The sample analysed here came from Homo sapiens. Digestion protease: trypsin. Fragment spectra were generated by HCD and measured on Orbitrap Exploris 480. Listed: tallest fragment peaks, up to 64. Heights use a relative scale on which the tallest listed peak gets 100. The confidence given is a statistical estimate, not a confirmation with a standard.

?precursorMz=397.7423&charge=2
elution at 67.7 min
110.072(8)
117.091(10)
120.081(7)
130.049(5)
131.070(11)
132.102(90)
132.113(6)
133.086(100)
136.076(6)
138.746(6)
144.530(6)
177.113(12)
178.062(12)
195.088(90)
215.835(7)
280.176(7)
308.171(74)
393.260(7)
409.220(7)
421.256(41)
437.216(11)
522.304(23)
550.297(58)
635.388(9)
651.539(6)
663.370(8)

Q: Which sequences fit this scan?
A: GHILELL
Estimated probability: 98%

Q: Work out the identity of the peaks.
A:
y1: 132.10
b2: 195.09
b3: 308.17
b4: 421.26
b5: 550.30
a3: 280.18
a4: 393.26
a5: 522.30
imm H: 110.07

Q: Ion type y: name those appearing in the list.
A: y1.

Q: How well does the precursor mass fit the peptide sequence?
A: The m/z calculates to 397.7422, so the error is +0.3 ppm.

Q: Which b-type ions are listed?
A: b2, b3, b4 and b5.